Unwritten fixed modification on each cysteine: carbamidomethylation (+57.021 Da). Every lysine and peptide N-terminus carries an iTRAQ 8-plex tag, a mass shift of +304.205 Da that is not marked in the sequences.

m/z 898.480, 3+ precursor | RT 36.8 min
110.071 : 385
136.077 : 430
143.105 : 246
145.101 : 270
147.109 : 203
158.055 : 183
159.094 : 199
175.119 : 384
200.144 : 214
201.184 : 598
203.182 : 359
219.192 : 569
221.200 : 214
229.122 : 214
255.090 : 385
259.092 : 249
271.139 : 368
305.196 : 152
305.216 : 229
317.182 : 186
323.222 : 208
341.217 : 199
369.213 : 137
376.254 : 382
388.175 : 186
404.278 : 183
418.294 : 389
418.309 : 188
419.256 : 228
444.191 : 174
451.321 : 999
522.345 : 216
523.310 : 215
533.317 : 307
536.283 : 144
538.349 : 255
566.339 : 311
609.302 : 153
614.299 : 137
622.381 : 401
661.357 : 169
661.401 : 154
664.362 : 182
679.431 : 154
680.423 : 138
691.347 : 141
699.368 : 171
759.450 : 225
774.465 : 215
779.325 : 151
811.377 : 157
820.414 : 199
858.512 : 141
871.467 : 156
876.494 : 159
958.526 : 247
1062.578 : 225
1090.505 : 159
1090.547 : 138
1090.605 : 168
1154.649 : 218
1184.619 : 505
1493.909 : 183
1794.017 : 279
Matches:
* IDQLTNTN(deam)GYNVNYVLDK, 0.30
* IDQLTNTNGYNVNYVLDK picked at isotope +1, 0.10
* IDQLTNTNGYN(deam)VNYVLDK, 0.05
* anything else, 0.55
Precursor neutral mass: 2692.418 Da
Explained peaks under the best match: y1 = 451.321 | y2 = 566.339 | y3 = 679.431 | b1 = 418.294 | b2 = 533.317 | b4 = 774.465 | b7 = 1090.605 | imm(Y) = 136.077

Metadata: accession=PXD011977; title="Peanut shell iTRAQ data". The specimen is from Arachis hypogaea. Experimental condition: run type: fraction series; material: shell; extract: high-pH reversed-phase peptide fraction; itraq channels: mixed treatment conditions. The digestion used trypsin. Note that the instrument was TripleTOF 5600.